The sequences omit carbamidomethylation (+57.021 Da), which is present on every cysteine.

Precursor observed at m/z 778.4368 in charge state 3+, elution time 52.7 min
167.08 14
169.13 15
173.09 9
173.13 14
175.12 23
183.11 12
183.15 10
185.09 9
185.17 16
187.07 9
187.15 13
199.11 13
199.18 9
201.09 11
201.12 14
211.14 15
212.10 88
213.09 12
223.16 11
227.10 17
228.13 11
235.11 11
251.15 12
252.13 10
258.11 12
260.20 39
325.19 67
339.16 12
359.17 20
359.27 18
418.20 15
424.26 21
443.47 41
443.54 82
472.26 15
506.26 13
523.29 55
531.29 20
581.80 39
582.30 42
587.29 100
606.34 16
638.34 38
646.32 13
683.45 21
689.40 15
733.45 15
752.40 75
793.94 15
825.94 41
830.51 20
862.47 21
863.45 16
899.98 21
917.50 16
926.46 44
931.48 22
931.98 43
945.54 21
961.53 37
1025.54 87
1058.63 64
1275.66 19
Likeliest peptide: [Acetyl]-KGMLDPLEVHLLDFPNIVIK, probability 0.85
Modifications: acetylation on the N-terminus
Molecular formula: C109H177N25O29S
Calculated mass: 2332.2865 Da
Matched intensity: 61%
Bonds covered: 14 of 19
Species: Homo sapiens
Ion assignments: {"b5": 587.29, "PN internal": 212.10, "b9": 1025.54, "b13++": 752.40, "PNI internal": 325.19, "y9": 1058.63, "b8": 926.46, "b16++ M+1": 931.98, "b10++ M+1": 582.30, "b14++": 825.94, "y2": 260.20, "b10++": 581.80, "b11++": 638.34, "b16++": 931.48, "y6": 683.45, "PNIV internal": 424.26, "y8": 945.54, "b3": 359.17, "y7": 830.51, "b11": 1275.66, "y3": 359.27, "PL internal": 211.14, "b4": 472.26, "HL internal": 251.15, "DP internal": 213.09, "HL-CO internal": 223.16, "b2": 228.13, "PL-CO internal": 183.15, "DP-CO internal": 185.09}

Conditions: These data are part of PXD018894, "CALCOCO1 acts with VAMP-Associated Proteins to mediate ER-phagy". Organism of origin: Homo sapiens. Experimental condition: strain: Flp-In T-REx HEK293; material: cell lysate; genotype: stable expression of EGFP-CALCOCO1; treatment: bait: EGFP-CALCOCO1; extract: GFP immunoprecipitate. Digestion protease: trypsin. Recorded with HCD fragmentation (instrument: Q Exactive).